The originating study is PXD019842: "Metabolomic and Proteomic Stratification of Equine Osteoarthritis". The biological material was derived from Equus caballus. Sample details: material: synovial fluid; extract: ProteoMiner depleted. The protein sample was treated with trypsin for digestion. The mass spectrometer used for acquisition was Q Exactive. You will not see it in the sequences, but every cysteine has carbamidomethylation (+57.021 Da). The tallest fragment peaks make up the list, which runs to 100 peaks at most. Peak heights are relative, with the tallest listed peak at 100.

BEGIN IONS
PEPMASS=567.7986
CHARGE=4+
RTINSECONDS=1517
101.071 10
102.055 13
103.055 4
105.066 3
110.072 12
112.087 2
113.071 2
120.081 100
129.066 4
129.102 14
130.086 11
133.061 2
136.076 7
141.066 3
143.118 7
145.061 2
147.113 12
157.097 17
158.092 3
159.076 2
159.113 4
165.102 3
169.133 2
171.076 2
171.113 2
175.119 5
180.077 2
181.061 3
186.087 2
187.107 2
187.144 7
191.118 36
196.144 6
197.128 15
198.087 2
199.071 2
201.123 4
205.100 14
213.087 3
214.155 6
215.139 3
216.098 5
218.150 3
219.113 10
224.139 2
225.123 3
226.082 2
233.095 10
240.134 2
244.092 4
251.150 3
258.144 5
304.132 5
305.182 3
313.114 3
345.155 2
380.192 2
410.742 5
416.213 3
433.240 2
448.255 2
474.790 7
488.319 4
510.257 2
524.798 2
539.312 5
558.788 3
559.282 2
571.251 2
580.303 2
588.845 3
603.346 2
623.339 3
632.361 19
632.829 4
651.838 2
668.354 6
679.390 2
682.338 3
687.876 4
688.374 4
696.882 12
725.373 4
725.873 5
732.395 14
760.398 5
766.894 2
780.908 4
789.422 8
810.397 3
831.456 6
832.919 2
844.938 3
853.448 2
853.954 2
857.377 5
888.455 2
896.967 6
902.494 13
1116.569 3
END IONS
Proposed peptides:
1) AFSGLSQNAESVELRTFQRK: high, 99%
PTMs: none; Molecular formula: C98H158N30O32; Calculated mass: 2267.1658 Da; Explained intensity: 57%; Bond coverage: 12 of 19; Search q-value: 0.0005; Protein: Thrombospondin-4 (THBS4, F7E0P3); Organism: Equus caballus; Observed mass: 2267.165 Da
What each peak is: 120.081 is imm(F); 191.118 is a2; 632.361 is y10++; 129.102 is y1-H2O; 732.395 is y12++; 102.055 is imm(E); 696.882 is y11++; 147.113 is y1; 130.086 is y1-NH3; 101.071 is imm(Q); 219.113 is b2; 789.422 is y13++; 143.118 is int. GL-CO; 474.790 is y7++; 896.967 is y15++; 258.144 is int. SGL; 539.312 is y8++; 216.098 is int. SQ; 159.113 is int. SV-CO; 780.908 is y13-NH3++; 688.374 is y11-NH3++; 687.876 is y11-H2O++; 201.123 is int. LS; 588.845 is y9++; 158.092 is int. NA-CO; 844.938 is y14-NH3++; 187.107 is int. SV; 171.113 is int. GL; 240.134 is int. SGL-H2O; 145.061 is int. SG; 198.087 is int. SQ-H2O; 853.954 is y14++ isotope; 186.087 is int. NA; 888.455 is y15-NH3++; 112.087 is imm(R-NH3); 345.155 is b4-H2O; 679.390 is y5; 853.448 is y14++